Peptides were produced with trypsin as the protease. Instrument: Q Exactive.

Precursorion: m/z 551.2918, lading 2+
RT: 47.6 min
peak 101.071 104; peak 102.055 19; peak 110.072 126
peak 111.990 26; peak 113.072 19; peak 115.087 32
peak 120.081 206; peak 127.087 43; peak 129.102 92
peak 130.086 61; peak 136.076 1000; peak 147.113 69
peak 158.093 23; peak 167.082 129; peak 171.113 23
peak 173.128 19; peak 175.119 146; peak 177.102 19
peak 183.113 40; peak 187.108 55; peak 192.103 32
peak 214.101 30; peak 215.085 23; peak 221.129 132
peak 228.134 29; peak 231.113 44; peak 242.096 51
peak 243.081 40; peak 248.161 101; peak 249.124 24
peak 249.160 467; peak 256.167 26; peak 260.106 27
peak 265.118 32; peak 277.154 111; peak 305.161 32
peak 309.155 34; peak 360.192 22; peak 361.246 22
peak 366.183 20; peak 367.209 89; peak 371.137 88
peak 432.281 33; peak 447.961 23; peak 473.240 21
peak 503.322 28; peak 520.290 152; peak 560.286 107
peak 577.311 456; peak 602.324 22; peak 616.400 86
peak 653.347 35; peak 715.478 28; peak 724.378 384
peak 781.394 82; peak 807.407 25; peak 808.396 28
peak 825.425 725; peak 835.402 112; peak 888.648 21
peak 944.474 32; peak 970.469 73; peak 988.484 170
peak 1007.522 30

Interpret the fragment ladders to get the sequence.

A neutral mass of 1100.569 Da follows from the precursor at m/z 551.2918 with charge 2+.

y series (read from the C-terminus; start 19.018, water plus a proton):
y1 175.119: +156.101 = R
y ion 520.290: +345.171 = a gap, not read here
y ion 577.311: +57.021 = G
y ion 724.378: +147.067 = F
y ion 825.425: +101.047 = T
y ion 988.484: +163.059 = Y
MH+ minus the last y ion: 113.09 = L/I

From these steps alone: LYTFG(345.171 Da)R. L is written for L/I.

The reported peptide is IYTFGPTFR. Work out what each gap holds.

- PTF: calculated 345.169, observed 345.171
The whole peptide comes to 1100.565 Da, against 1100.569 measured.

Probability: 99%
Peak labels:
175.119,y1
520.290,y4
577.311,y5
724.378,y6
825.425,y7
988.484,y8
277.154,b2
158.093,y1-NH3
305.161,y2-NH3
560.286,y5-NH3
807.407,y7-H2O
808.396,y7-NH3
970.469,y8-H2O
360.192,b3-H2O
249.160,a2
221.129,int(TF-CO)
231.113,int(TF-H2O)
249.124,int(TF)
265.118,int(YT)
120.081,imm. F
136.076,imm. Y
Probably mixed in: QMQVLAALTK/2 at m/z 551.82, with y1 147.113, y2 248.161, b2 260.106, y3 361.246, y4 432.281, y5 503.322, y6 616.400